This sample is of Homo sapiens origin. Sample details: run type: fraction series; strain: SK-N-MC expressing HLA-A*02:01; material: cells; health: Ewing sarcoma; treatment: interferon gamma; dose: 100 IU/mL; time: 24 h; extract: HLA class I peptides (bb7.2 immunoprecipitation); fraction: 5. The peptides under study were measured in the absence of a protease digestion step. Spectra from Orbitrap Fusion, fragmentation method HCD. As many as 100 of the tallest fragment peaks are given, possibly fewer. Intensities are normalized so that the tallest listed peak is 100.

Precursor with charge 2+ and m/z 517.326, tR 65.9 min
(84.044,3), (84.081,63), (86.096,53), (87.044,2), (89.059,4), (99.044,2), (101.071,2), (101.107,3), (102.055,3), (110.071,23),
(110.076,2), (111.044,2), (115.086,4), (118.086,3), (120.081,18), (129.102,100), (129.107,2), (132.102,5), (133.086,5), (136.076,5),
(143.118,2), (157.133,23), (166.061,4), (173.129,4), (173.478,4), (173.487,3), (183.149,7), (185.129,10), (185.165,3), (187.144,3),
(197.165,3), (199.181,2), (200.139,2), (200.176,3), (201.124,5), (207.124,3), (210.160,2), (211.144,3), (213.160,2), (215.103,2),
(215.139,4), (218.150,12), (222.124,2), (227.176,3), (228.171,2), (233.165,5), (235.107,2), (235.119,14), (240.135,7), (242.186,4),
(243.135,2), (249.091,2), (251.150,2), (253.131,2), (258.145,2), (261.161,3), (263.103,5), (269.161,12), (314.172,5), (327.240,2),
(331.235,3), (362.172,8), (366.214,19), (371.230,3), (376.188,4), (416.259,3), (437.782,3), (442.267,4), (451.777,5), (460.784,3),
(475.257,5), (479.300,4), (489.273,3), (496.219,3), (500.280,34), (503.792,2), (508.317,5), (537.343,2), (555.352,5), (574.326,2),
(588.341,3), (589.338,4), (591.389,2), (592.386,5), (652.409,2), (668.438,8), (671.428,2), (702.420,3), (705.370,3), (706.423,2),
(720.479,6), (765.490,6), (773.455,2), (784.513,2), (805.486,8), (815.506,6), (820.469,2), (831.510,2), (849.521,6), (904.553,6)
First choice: ALEKLLPHI (prob. 0.99)
Elemental formula: C49H84N12O12
Cleavages seen: 7 of 8
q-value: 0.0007
Precursor neutral mass: 1032.637 Da
Fragment annotation: 84.044 (immonium E-H2O), 84.081 (immonium K-NH3), 86.096 (immonium L/I), 101.107 (immonium K), 102.055 (immonium E), 110.071 (immonium H), 132.102 (y1), 157.133 (a2), 185.129 (b2), 251.150 (y2-H2O), 269.161 (y2), 314.172 (b3), 366.214 (y3), 371.230 (internal LEK), 416.259 (y7-H2O++), 442.267 (b4), 451.777 (b8++), 479.300 (y4), 508.317 (prec-H2O++), 537.343 (b5-H2O), 555.352 (b5), 592.386 (y5), 668.438 (b6), 720.479 (y6), 765.490 (b7), 831.510 (y7-H2O), 849.521 (y7)